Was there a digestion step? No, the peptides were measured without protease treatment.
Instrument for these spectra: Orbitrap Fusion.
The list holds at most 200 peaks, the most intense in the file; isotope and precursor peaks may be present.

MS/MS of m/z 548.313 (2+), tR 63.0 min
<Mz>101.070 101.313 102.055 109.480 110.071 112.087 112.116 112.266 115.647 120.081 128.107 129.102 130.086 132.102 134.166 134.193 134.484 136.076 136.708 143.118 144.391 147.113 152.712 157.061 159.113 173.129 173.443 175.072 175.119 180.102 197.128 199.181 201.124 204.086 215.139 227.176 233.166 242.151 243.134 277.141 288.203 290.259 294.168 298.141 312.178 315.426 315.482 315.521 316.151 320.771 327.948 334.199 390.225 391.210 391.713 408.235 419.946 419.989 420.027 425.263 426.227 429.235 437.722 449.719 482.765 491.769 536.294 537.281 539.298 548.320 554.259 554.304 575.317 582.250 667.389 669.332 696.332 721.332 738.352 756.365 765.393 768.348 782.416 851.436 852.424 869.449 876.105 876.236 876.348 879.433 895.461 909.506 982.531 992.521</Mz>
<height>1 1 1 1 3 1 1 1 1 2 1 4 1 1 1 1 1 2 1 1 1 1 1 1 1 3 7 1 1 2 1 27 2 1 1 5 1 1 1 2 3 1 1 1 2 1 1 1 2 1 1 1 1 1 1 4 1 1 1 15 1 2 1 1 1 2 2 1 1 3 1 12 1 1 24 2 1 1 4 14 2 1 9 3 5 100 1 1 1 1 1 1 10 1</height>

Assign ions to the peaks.
132.10	y1 +L
288.20	y2 +R
425.26	y3 +H
554.30	y4 +E
667.39	y5 +L
334.20	y5++
782.42	y6 +D
391.71	y6++
869.45	y7 +S
982.53	y8 +I
491.77	y8++
227.18	b2 +LI
429.24	b4 +SD
482.77	b8++
408.24	y3-NH3
536.29	y4-H2O
537.28	y4-NH3
765.39	y6-NH3
851.44	y7-H2O
852.42	y7-NH3
426.23	y7-H2O++
199.18	a2
173.13	internal IS-CO
201.12	internal IS
215.14	internal LE-CO
243.13	internal LE
294.17	internal HR
298.14	internal ISD-H2O
316.15	internal ISD
102.06	imm E
110.07	imm H
112.09	imm R-NH3

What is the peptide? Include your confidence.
{"LISDLEHRL": "99%"}